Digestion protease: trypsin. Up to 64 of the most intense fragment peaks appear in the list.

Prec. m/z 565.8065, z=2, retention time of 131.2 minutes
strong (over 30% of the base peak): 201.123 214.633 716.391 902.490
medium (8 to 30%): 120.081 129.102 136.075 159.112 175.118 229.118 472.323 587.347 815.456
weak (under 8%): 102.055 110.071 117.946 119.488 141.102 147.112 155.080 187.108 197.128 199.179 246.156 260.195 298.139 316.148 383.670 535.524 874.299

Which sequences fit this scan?
DISVEDLLAR, probability 99%

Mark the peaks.
mz,ion
201.123,a2
902.490,y8
716.391,y6
175.118,y1
229.118,b2
472.323,y4
815.456,y7
587.347,y5
159.112,internal SV-CO
298.139,b3-H2O
187.108,internal SV
102.055,immonium E
316.148,b3
246.156,y2

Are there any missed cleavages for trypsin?
None present.